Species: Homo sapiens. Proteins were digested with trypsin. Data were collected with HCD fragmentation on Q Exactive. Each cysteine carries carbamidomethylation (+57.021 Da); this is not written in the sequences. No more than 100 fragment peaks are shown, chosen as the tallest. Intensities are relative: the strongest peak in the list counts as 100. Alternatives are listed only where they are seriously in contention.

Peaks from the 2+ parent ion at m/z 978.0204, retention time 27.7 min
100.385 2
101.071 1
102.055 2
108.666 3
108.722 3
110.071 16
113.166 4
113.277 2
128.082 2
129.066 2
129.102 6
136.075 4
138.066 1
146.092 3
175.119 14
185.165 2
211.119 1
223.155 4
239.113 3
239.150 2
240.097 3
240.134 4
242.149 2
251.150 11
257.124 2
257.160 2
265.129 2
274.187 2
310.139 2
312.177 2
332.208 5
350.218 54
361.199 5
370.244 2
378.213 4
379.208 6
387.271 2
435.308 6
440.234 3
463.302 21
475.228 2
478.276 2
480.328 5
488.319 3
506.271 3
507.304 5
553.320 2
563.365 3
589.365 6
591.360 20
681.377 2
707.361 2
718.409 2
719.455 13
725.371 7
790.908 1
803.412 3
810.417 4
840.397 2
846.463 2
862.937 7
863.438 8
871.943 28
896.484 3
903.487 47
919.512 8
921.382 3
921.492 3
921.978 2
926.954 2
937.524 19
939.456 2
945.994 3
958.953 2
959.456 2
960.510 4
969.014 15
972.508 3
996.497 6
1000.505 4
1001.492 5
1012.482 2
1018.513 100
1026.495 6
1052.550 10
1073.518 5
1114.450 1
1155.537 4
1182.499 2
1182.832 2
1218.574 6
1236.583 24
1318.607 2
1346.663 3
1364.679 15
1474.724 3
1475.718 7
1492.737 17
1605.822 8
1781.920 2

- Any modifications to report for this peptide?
  Yes, list dioxidation on W7.

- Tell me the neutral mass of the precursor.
  Result 1954.026 Da; calc: (m/z − 1.00728) × 2.

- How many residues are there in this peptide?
  16 residues in total.

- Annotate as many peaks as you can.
  175.119: y1 | 274.187: y2 | 387.271: y3 | 488.319: y4 | 589.365: y5 | 718.409: y6 | 846.463: y7 | 903.487: y8 | 1018.513: y9 | 1236.583: y10 | 1364.679: y11 | 1492.737: y12 | 1605.822: y13 | 803.412: y13^2 | 871.943: y14^2 | 350.218: b3 | 463.302: b4 | 591.360: b5 | 719.455: b6 | 937.524: b7 | 1052.550: b8 | 257.160: y2-17 | 370.244: y3-17 | 1000.505: y9-18 | 1001.492: y9-17 | 1218.574: y10-18 | 1346.663: y11-18 | 1474.724: y12-18 | 1475.718: y12-17 | 862.937: y14-18^2 | 863.438: y14-17^2 | 332.208: b3-18 | 919.512: b7-18 | 185.165: a2 | 435.308: a4 | 563.365: a5 | 969.014: prec-18^2 | 223.155: HL-28 internal | 242.149: LQ internal | 251.150: HL internal | 379.208: HLQ internal | 475.228: QKW(+31.99) internal | 478.276: VHLQ internal | 507.304: HLQK internal | 101.071: Q immonium | 102.055: E immonium | 110.071: H immonium

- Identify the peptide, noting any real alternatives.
  1. LVHLQKW(+31.99)DGQETTLVR (90%)